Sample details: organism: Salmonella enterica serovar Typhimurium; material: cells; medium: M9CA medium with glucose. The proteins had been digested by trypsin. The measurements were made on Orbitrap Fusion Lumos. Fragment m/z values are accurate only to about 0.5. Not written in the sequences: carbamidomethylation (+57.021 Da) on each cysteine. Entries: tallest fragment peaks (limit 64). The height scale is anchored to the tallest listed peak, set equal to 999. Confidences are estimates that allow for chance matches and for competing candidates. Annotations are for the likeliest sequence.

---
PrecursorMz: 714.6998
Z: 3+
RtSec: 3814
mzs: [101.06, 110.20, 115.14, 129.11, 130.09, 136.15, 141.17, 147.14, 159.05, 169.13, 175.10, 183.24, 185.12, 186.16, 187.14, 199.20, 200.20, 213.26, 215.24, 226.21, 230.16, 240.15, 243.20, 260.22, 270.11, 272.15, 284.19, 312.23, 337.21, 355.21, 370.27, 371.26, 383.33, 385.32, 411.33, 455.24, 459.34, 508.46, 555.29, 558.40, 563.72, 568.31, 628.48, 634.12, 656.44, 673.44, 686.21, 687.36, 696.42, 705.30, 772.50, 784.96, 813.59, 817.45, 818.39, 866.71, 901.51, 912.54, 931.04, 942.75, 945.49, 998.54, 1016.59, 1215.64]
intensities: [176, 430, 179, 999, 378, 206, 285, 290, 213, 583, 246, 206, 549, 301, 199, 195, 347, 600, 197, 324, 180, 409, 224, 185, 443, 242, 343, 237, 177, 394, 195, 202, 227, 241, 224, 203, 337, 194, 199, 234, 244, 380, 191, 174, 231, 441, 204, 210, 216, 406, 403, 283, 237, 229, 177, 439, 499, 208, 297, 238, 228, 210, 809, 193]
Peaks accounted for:
147.14: y1+
260.22: y2+
459.34: y4+
230.16: y4++
558.40: y5+
673.44: y6+
337.21: y6++
772.50: y7+
563.72: y10++
213.26: b2+
270.11: b3+
383.33: b4+
568.31: b6+
705.30: b7+
1016.59: b10+
686.21: b13++
129.11: y1-H2O+
243.20: y2-NH3+
370.27: y3-H2O+
371.26: y3-NH3+
656.44: y6-NH3+
687.36: b7-H2O+
185.12: a2+
901.51: y8+ or b9+
998.54: b19++ or b10-H2O+
110.20: Imm-H
Candidate: [Delta:H(2)C(2)]-EGGINAHPVDPQEVDVAQLK, highly likely, 85%; else something else, less likely, 15%
Mods: an acetaldehyde adduct on the N-terminus; Precursor error: +1.1 ppm; Intensity explained: 49%; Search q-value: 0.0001; Order not fixed by the main ion series: E1-G2, N5-A6, P8-D10, P11-E13, A17-Q18